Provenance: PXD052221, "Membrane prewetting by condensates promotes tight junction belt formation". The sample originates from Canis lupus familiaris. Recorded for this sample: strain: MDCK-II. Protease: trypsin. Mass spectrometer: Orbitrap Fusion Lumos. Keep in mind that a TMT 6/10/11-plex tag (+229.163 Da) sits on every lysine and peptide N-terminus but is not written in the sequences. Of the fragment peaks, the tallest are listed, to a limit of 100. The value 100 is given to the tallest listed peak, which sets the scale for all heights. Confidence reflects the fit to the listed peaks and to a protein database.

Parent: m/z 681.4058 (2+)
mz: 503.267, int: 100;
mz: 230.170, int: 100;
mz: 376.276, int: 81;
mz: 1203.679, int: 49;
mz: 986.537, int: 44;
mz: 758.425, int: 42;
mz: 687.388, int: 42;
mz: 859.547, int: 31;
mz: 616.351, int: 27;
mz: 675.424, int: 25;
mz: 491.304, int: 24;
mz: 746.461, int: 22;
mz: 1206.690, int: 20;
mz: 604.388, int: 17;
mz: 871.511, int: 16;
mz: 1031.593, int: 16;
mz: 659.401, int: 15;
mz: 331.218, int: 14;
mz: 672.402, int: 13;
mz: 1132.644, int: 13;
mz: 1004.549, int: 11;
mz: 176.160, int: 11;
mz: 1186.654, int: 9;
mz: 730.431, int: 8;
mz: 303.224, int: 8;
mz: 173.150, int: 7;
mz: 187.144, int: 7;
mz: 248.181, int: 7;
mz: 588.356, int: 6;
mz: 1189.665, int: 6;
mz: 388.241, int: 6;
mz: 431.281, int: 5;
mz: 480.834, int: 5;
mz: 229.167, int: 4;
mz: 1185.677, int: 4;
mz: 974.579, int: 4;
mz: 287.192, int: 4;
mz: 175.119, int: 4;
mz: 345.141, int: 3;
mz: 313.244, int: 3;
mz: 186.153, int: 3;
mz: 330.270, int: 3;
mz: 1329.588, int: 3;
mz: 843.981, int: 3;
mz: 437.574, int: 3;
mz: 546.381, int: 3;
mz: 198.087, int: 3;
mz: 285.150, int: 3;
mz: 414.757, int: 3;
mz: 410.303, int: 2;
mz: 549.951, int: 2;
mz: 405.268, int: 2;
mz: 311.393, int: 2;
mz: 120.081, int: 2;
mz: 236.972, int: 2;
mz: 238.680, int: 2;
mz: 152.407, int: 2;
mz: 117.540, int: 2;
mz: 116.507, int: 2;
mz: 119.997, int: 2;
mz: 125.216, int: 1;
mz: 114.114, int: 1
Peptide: TGDIAAIDK, 99%
PTMs: only the fixed ones; Bond coverage: 8 of 8; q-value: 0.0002; Neutral mass: 1360.797 Da
Annotated peaks: 503.267: b3, 230.170: whole tag, 376.276: y1, 986.537: b8, 758.425: b6, 687.388: b5, 859.547: y6, 616.351: b4, 675.424: y4, 491.304: y2, 746.461: y5, 604.388: y3, 871.511: b7, 1031.593: y8, 331.218: b1, 672.402: precursor-H2O++, 730.431: a6, 303.224: a1, 588.356: a4, 388.241: b2, 974.579: y7